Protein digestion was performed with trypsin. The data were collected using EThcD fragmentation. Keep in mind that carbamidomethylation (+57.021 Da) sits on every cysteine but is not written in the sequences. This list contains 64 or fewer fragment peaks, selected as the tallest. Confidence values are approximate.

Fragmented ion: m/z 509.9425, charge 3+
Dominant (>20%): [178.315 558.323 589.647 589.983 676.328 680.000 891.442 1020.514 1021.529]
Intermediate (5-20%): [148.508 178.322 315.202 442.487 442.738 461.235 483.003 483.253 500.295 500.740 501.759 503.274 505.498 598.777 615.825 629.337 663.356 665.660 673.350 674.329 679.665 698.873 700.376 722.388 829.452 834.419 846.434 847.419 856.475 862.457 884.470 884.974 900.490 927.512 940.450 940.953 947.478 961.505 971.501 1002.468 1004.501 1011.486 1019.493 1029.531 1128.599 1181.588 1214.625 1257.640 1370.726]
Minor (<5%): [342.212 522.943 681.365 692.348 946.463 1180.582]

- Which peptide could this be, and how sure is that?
  VPTATADRAEVEIR
Confidence in the match: high
Also possible: nothing close

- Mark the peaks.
  315.202 c3 | 500.295 z4 | 558.323 c6 | 615.825 y11++ | 629.337 z5 | 673.350 c7 | 700.376 z6 | 829.452 c8 | 856.475 z7 | 900.490 c9 | 971.501 z8 | 1029.531 c10 | 1128.599 c11 | 1214.625 z11 | 1257.640 c12 | 1370.726 c13